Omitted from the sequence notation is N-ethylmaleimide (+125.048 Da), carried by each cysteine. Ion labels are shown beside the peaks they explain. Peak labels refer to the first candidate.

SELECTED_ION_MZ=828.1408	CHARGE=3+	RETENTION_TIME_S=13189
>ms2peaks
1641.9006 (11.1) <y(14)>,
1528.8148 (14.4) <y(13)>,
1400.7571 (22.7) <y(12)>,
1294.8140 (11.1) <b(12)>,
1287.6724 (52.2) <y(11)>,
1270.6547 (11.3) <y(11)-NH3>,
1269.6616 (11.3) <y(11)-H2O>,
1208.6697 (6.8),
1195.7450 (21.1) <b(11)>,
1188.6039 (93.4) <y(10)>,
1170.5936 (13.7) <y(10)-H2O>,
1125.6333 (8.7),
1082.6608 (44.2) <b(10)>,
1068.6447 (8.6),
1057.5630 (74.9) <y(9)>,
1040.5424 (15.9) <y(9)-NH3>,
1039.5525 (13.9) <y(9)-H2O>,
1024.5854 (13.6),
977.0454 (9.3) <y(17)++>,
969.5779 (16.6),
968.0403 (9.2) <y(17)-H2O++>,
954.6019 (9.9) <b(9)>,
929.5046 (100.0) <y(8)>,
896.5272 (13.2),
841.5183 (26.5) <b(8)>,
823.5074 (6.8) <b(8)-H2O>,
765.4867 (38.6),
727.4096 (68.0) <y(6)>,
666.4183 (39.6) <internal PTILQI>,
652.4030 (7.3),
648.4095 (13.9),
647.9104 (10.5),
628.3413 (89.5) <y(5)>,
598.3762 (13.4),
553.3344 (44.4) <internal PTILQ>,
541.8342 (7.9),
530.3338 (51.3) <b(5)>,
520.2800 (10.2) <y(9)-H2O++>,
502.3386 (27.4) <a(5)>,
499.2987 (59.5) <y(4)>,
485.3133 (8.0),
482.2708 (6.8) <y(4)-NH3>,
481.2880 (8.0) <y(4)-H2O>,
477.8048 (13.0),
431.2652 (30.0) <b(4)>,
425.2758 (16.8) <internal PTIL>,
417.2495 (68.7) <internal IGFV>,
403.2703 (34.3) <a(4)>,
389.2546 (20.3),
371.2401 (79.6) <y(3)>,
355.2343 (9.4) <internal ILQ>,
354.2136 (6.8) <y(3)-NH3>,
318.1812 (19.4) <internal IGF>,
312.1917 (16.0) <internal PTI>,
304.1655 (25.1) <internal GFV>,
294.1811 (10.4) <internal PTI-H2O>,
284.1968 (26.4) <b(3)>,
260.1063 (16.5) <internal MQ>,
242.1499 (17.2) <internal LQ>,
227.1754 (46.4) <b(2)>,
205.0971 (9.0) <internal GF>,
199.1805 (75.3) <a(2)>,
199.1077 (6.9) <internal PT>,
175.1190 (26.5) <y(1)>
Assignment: IIGFVPTILQIVMQTTVEQPVR (99%)
PTMs: none; Precursor error: -0.9 ppm; Bond coverage: 16 of 21; Observed mass: 2481.401 Da; Residues the ladder does not order: P6-I8, P20-V21

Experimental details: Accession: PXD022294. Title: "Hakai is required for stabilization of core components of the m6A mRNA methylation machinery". Taxon: Drosophila melanogaster. The sample: strain: S2R+; material: cells; genotype: control knockdown (lacZ dsRNA). The proteins were cleaved with trypsin. Spectra were acquired by HCD fragmentation; the instrument was Q Exactive Plus.